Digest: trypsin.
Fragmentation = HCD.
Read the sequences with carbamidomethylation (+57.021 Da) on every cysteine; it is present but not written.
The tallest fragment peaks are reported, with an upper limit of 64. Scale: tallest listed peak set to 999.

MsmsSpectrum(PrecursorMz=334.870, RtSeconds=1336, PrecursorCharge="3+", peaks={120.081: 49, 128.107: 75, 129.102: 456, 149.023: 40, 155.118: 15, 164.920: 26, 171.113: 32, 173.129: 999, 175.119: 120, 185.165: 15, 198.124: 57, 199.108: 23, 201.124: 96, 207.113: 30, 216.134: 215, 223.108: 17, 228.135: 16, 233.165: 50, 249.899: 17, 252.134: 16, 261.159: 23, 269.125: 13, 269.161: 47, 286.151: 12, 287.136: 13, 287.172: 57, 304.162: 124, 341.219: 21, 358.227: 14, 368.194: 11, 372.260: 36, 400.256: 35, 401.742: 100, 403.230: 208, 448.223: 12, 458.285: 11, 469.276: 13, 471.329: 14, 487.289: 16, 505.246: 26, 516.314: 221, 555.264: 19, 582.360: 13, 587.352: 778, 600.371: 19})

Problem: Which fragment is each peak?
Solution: 175.119 -> y1 +R, 304.162 -> y2 +E, 403.230 -> y3 +V, 516.314 -> y4 +L, 587.352 -> y5 +A, 358.227 -> y6²⁺ +K, 401.742 -> y7²⁺ +S, 458.285 -> y8²⁺ +I, 201.124 -> b2 +SI, 487.289 -> b5 +SKA, 600.371 -> b6 +L, 286.151 -> y2-H2O, 287.136 -> y2-NH3, 469.276 -> b5-H2O, 582.360 -> b6-H2O, 341.219 -> b7-H2O²⁺, 173.129 -> a2, 198.124 -> int(SK-H2O), 216.134 -> int(SK), 269.161 -> int(SKA-H2O), 287.172 -> int(SKA), 400.256 -> int(ISKA)

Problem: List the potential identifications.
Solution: SISKALVER
Probability correct: 0.99

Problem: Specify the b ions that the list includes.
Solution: b2, b5 and b6.

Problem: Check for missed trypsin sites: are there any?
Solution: 1, after K4.